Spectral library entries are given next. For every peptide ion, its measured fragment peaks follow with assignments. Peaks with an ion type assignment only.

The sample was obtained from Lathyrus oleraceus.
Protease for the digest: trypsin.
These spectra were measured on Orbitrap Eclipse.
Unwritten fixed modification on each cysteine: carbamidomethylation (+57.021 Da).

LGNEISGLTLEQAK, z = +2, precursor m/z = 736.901
946.519 = 1.000 [y9]
1059.604 = 0.350 [y10]
859.488 = 0.307 [y8]
414.198 = 0.282 [b4]
689.382 = 0.219 [y6]
285.155 = 0.128 [b3]
244.092 = 0.127 [NE internal]
301.114 = 0.112 [GNE internal]
397.171 = 0.107 [b4-NH3]
475.250 = 0.101 [y4]
386.203 = 0.095 [a4]
588.336 = 0.087 [y5]
346.209 = 0.085 [y3]
499.288 = 0.085 [a5]
802.466 = 0.080 [y7]
1188.650 = 0.070 [y11]
226.082 = 0.055 [NE-H2O internal]
527.281 = 0.053 [b5]
357.176 = 0.048 [NEI internal]
457.240 = 0.041 [y4-H2O]
218.150 = 0.040 [y2]
329.182 = 0.040 [y3-NH3]
928.510 = 0.040 [y9-H2O]
510.255 = 0.036 [b5-NH3]
216.098 = 0.034 [NE-CO internal]
396.188 = 0.028 [b4-H2O]
328.196 = 0.026 [y3-H2O]
1359.715 = 0.025 [y13]
172.072 = 0.024 [GN internal]
728.388 = 0.023 [p-NH3^2]
339.164 = 0.020 [NEI-H2O internal]
171.112 = 0.019 [b2]
147.112 = 0.019 [y1]
614.310 = 0.017 [b6]
215.139 = 0.014 [LT internal]
130.086 = 0.013 [y1-NH3]
How sure: 0.99

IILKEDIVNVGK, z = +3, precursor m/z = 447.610
129.102 = 1.000 [y1-H2O]
199.181 = 0.765 [a2]
873.468 = 0.665 [y8]
501.286 = 0.510 [y9^2]
204.134 = 0.442 [y2]
417.247 = 0.392 [y4]
516.315 = 0.303 [y5]
744.426 = 0.249 [y7]
712.425 = 0.247 [b6]
557.829 = 0.233 [y10^2]
303.203 = 0.223 [y3]
486.257 = 0.209 [LKED internal]
1001.562 = 0.208 [y9]
242.187 = 0.174 [LK internal]
186.124 = 0.170 [y2-H2O]
227.176 = 0.155 [b2]
629.399 = 0.145 [y6]
214.119 = 0.139 [VN internal]
614.371 = 0.116 [y11^2]
400.220 = 0.111 [y4-NH3]
492.773 = 0.107 [y9-NH3^2]
147.113 = 0.103 [y1]
825.509 = 0.094 [b7]
855.458 = 0.080 [y8-H2O]
358.162 = 0.074 [EDI internal]
130.086 = 0.072 [y1-NH3]
371.229 = 0.067 [LKE internal]
373.173 = 0.064 [KED internal]
240.135 = 0.052 [KE-H2O internal]
457.231 = 0.049 [EDIV internal]
313.188 = 0.044 [VNV internal]
442.231 = 0.042 [DIVN internal]
484.314 = 0.037 [ILKE internal]
187.108 = 0.036 [y2-NH3]
856.444 = 0.035 [y8-NH3]
797.514 = 0.035 [a7]
499.285 = 0.033 [y5-NH3]
327.203 = 0.031 [IVN internal]
201.123 = 0.028 [DI-CO internal]
684.427 = 0.028 [a6]
245.077 = 0.025 [ED internal]
258.146 = 0.025 [KE internal]
549.317 = 0.023 [y10-NH3^2]
1114.642 = 0.020 [y10]
597.401 = 0.019 [b5]
340.151 = 0.018 [EDI-H2O internal]
271.140 = 0.018 [NVG internal]
353.219 = 0.017 [LKE-H2O internal]
355.160 = 0.017 [KED-H2O internal]
229.118 = 0.016 [DI internal]
How sure: 0.99

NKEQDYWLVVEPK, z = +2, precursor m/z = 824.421
244.166 = 1.000 [y2]
129.102 = 0.384 [y1-H2O]
1405.697 = 0.375 [y11]
355.198 = 0.370 [y3-H2O]
1276.657 = 0.349 [y10]
226.119 = 0.255 [b2-NH3]
372.188 = 0.235 [b3]
243.145 = 0.225 [b2]
1148.597 = 0.223 [y9]
472.277 = 0.188 [y4]
571.346 = 0.188 [y5]
1176.568 = 0.188 [b9]
1077.500 = 0.184 [b8]
815.911 = 0.165 [p-NH3^2]
870.508 = 0.153 [y7]
767.402 = 0.152 [y12^2]
684.430 = 0.146 [y6]
226.155 = 0.143 [y2-H2O]
964.417 = 0.130 [b7]
354.178 = 0.125 [b3-H2O]
373.208 = 0.116 [y3]
1404.676 = 0.116 [b11]
615.274 = 0.110 [b5]
147.113 = 0.092 [y1]
1275.635 = 0.089 [b10]
578.262 = 0.074 [DYWL internal]
778.340 = 0.067 [b6]
225.135 = 0.059 [b2-H2O]
465.180 = 0.054 [DYW internal]
1159.546 = 0.050 [b9-NH3]
1060.479 = 0.047 [b8-NH3]
159.091 = 0.046 [W immonium]
598.249 = 0.041 [b5-NH3]
500.247 = 0.040 [b4]
539.255 = 0.040 [b8^2]
483.221 = 0.040 [b4-NH3]
815.413 = 0.038 [p-H2O^2]
355.161 = 0.037 [b3-NH3]
463.236 = 0.032 [YWL internal]
130.086 = 0.031 [y1-NH3]
136.075 = 0.030 [Y immonium]
936.425 = 0.030 [a7]
593.235 = 0.030 [QDYW internal]
947.392 = 0.028 [b7-NH3]
562.304 = 0.028 [YWLV internal]
1049.504 = 0.028 [a8]
761.312 = 0.026 [b6-NH3]
482.711 = 0.025 [b7^2]
1059.484 = 0.024 [b8-H2O]
407.157 = 0.023 [QDY internal]
How sure: 0.99